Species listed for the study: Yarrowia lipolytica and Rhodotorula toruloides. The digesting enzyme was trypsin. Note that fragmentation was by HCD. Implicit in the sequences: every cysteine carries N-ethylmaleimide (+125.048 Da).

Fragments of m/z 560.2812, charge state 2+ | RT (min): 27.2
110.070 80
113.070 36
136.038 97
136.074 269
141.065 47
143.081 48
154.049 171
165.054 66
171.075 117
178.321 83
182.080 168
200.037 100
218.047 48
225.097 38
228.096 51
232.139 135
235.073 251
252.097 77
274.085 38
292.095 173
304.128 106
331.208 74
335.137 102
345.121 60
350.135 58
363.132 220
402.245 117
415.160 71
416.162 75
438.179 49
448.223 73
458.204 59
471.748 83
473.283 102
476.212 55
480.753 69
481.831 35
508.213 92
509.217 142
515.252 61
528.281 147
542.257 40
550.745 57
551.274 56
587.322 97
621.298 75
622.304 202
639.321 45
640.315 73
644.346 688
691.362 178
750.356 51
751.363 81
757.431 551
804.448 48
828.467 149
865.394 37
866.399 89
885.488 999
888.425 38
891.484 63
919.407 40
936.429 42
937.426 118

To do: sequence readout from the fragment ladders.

The precursor ion at m/z 560.2812 carries charge 2+, so its neutral mass is 1118.548 Da.

For the y series, read from the C-terminus and start from water plus a proton (19.018):
y2 232.139: +213.121 = a gap (could be G + R, or N + V, in either order)
y3 331.208: +99.069 = V
y4 402.245: +71.037 = A
y5 473.283: +71.038 = A
y6 587.322: +114.039 = N
y7 644.346: +57.024 = G
y8 757.431: +113.085 = L/I
y9 828.467: +71.036 = A
y10 885.488: +57.021 = G
What remains between the final y ion and the whole peptide (MH+)? 234.07 = a gap (could be M(+15.99) + S, in either order)

b series, read from the N-terminus, beginning at a proton (1.007):
b2 235.073: +234.066 = a gap (could be M(+15.99) + S, in either order)
b3 292.095: +57.022 = G
b4 363.132: +71.037 = A
b5 476.212: +113.080 = L/I
b ion 888.425: +412.213 = an unresolved gap
From the final b ion to the full peptide (MH+, water subtracted): 213.12 = a gap (could be G + R, or N + V, in either order)

Putting the steps together: <gap 234.066>GALGNAAV<gap 213.121>. This is not a full sequence. Leu and Ile weigh the same, so both are written L.

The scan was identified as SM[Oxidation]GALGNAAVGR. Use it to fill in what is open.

SM[Oxidation] weighs 234.067, for the gap of 234.066.
GR weighs 213.123, for the gap of 213.121.
Calculated mass 1118.550 Da; observed 1118.548 Da.

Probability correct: 0.99
Peak labels: 232.139 y2 +GR, 331.208 y3 +V, 402.245 y4 +A, 473.283 y5 +A, 587.322 y6 +N, 644.346 y7 +G, 757.431 y8 +L, 828.467 y9 +A, 885.488 y10 +G, 235.073 b2 +SM[Oxidation], 292.095 b3 +G, 363.132 b4 +A, 476.212 b5 +L, 888.425 b10, 171.075 b2-CH4SO, 228.096 b3-CH4SO, 274.085 b3-H2O, 345.121 b4-H2O, 458.204 b5-H2O, 335.137 a4, 448.223 a5, 528.281 precursor-CH4SO++, 551.274 precursor-H2O++, 143.081 internal AA